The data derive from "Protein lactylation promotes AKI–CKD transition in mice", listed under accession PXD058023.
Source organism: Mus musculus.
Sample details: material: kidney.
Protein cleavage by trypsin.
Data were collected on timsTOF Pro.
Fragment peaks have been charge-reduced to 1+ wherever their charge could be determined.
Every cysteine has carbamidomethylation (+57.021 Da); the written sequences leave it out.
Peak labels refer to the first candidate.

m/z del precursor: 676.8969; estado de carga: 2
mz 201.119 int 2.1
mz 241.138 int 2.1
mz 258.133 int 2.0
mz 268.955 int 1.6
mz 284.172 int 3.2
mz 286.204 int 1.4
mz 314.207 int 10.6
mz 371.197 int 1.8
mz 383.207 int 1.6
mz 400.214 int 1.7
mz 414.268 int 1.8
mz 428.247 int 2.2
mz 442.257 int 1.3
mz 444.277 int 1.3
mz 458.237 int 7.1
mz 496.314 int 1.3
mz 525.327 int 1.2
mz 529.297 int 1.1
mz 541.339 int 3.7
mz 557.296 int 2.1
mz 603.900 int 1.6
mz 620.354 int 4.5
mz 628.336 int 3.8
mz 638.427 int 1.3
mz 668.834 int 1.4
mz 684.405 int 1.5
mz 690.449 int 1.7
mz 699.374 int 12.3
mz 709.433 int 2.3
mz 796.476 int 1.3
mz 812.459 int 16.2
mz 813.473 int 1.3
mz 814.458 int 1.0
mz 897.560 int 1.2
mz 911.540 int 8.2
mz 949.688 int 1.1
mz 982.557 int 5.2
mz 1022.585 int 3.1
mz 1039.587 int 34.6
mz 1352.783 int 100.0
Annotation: y2 = 284.172; y3 = 371.197; y4 = 458.237; y5 = 557.296; y6 = 628.336; y7 = 699.374; y8 = 812.459; y9 = 911.540; y10 = 982.557; y11 = 1039.587; y12^2 = 620.354; b2 = 314.207; b4 = 442.257; b5 = 541.339; a4 = 414.268; precursor = 1352.783; internal K(lac)GAV = 428.247
Leading candidate: LK(lac)GAVLAAVSSHK
Estimated probability: 0.90
Mods: lactylation on K2
Theoretical neutral mass: 1351.7823 Da
Backbone bonds with an ion: 11 of 12